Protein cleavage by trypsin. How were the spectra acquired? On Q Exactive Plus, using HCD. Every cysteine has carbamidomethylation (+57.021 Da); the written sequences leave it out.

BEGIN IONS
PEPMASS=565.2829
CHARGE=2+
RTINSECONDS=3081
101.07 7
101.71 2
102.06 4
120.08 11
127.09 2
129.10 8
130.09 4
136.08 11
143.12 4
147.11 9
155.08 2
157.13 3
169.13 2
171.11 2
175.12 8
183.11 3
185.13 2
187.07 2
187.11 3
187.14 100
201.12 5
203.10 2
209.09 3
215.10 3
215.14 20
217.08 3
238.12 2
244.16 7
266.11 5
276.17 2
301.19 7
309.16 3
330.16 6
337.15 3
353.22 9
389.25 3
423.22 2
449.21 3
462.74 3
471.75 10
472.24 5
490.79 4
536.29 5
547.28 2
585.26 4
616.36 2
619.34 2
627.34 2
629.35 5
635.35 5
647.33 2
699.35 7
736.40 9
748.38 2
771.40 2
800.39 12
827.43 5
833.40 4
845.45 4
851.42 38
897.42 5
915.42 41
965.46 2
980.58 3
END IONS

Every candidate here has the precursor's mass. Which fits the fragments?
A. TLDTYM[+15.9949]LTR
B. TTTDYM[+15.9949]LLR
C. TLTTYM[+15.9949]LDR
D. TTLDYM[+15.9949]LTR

The answer is A, TLDTYM[+15.9949]LTR.

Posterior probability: 99%
Interpreted peaks: 187.14: a2 | 915.42: y7 | 851.42: y7-CH4SO | 215.14: b2 | 800.39: y6 | 136.08: imm Y | 736.40: y6-CH4SO | 175.12: y1 | 699.35: y5 | 330.16: b3 | 635.35: y5-CH4SO | 897.42: y7-H2O | 536.29: y4 | 389.25: y3 | 449.21: y7-H2O(2+) | 217.08: int. DT | 276.17: y2